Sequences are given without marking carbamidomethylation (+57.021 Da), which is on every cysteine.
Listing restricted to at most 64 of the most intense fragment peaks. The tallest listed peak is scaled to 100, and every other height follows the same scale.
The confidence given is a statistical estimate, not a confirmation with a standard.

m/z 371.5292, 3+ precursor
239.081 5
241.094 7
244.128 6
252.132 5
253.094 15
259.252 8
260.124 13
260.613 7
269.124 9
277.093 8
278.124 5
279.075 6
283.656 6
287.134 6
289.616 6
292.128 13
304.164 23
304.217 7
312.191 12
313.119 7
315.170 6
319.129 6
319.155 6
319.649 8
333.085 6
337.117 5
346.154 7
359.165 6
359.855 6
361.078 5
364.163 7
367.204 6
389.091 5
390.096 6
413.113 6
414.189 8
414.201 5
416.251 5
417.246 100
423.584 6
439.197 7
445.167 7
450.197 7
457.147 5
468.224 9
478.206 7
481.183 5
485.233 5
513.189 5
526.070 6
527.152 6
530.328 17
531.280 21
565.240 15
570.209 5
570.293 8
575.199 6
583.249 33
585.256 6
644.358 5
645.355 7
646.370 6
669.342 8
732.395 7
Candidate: HDKSDLLER
Assignment confidence: 99%
Formula: C46H77N15O17 | Intensity explained: 43% | Measured neutral mass: 1111.566 Da
Fragment matches: internal DK at 244.128 | b2 at 253.094 | y2-NH3 at 287.134 | b5^2 at 292.128 | y2 at 304.164 | b3-NH3 at 364.163 | y3 at 417.246 | b4 at 468.224 | y4 at 530.328 | b5-H2O at 565.240 | b5 at 583.249 | y5 at 645.355 | y6 at 732.395

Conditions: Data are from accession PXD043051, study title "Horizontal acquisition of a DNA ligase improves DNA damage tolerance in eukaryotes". The biological material was derived from Adineta vaga. Sample conditions: material: whole animal soluble protein extract. Proteolytic enzyme: trypsin. Acquisition was done on timsTOF Pro.